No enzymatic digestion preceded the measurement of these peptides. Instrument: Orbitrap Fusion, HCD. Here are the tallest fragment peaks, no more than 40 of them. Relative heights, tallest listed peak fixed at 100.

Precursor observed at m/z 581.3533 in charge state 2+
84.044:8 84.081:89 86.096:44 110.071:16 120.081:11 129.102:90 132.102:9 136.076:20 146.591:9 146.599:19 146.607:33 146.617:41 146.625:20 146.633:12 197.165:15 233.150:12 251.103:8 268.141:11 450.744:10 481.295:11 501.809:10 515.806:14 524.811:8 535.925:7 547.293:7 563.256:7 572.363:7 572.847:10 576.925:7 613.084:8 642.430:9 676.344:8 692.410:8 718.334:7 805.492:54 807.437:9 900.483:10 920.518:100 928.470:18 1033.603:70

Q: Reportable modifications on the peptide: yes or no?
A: No, none to report.

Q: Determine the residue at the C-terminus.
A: The residue is leucine or isoleucine (L/I).

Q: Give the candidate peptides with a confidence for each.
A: KLDYQRLLL - 99%

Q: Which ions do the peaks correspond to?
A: immonium Q-NH3 84.044 | immonium K-NH3 84.081 | immonium L/I 86.096 | y1 132.102 | immonium Y 136.076 | b8²⁺ 515.806 | int DYQR 563.256 | y5 642.430 | y6 805.492 | y7 920.518 | y8 1033.603

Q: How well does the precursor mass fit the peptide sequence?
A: m/z (calc) = 581.3531; error = +0.3 ppm.

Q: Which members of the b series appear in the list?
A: b8.

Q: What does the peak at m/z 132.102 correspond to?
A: m/z 132.102 is identified as y1, representing the last residue (L), charge 1+.